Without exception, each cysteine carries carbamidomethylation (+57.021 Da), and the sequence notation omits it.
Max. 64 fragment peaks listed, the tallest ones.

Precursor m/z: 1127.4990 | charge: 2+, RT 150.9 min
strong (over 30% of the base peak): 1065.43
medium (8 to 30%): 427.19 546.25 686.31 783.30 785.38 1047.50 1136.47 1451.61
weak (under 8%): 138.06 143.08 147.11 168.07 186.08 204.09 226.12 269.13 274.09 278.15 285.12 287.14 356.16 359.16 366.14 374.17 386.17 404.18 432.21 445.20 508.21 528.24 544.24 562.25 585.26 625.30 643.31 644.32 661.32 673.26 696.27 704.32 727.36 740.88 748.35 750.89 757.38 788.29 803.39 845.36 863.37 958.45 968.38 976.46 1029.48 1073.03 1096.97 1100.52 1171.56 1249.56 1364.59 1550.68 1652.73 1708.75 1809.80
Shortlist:
  [Carbamyl]-VSGSATGTVSDLAPGQSGMDDMK, probability 0.99
Modifications: carbamylation on the N-terminus | Formula: C89H148N26O38S2 | Share of listed intensity explained: 68% | Bond coverage: 17 of 22 | Source protein: Pre-mRNA-splicing factor SYF1 (XAB2, Q9HCS7) | Position in protein: 748-770 | Residues whose order the peaks leave open: S2-G3, G7-T8, G15-Q16, G18-M19
Peak labels: 143.08 is b1, 147.11 is y1, 226.12 is int(APG), 269.13 is b3-H2O, 278.15 is y2, 287.14 is b3, 356.16 is b4-H2O, 374.17 is b4, 427.19 is b5-H2O, 445.20 is b5, 508.21 is y4, 528.24 is b6-H2O, 546.25 is b6, 585.26 is b7-H2O, 686.31 is b8-H2O, 696.27 is y6, 704.32 is b8, 783.30 is y7, 785.38 is b9-H2O, 803.39 is b9, 968.38 is y9, 1065.43 is y10, 1100.52 is b12-H2O, 1136.47 is y11, 1171.56 is b13-H2O, 1249.56 is y12, 1364.59 is y13, 1451.61 is y14, 1550.68 is y15, 1708.75 is y17, 1809.80 is y18

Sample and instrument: This one is from Homo sapiens. Conditions of this sample: material: cells; strain: 143B.TK- and its rho0 derivative (mixed); method: SILAC labelling, Q Exactive; silac mix: rho0 cells versus parental 143B.TK- cells. Enzyme used for proteolysis: trypsin. The experiment used HCD for fragmentation.